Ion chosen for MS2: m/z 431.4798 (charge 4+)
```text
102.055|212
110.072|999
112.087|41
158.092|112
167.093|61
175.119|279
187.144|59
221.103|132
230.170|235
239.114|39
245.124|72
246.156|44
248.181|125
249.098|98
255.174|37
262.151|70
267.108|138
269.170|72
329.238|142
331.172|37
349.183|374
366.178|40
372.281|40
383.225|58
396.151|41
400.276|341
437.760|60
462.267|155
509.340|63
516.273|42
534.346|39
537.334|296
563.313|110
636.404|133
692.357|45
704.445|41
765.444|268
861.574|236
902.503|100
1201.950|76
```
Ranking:
#1 (tmt)-VAHVEHEETLSSR [0.99]
Mods: a TMT 6/10/11-plex tag on the N-terminus
Chemical formula: C70[13C]4H120N21[15N]O25
Backbone bonds with an ion: 12 of 12
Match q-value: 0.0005
From protein: Glypican-3 (GPC3, P51654)
Observed mass: 1721.890 Da
Peak labels: 102.06 imm E, 110.07 imm H, 112.09 imm R-NH3, 158.09 y1-NH3, 175.12 y1, 230.17 intact tag, 239.11 internal-EH-CO, 245.12 y2-NH3, 249.10 internal-EH-H2O, 262.15 y2, 267.11 internal-EH, 269.17 b3++, 329.24 b1, 331.17 y3-H2O, 349.18 y3, 366.18 internal-HVE, 372.28 a2, 383.23 b5++, 396.15 internal-EHE, 400.28 b2, 462.27 y4, 509.34 a3, 516.27 b7++, 537.33 b3, 563.31 y5, 636.40 b4, 692.36 y6, 765.44 b5, 902.50 b6

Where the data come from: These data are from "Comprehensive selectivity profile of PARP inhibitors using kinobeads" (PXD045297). The sample analysed here came from Homo sapiens. Lysate mix (HEK293, K-562, placenta, HepG2) incubated with kinobeads and inhibitor dose series (30 uM start, 5-fold dilution); TMT labelled, no offline fractionation, Orbitrap LC-MS/MS. The sample: material: lysate mix of HEK293, K-562, HepG2 cells and placenta; method: kinobeads pull-down, TMT labelled. Digested with trypsin.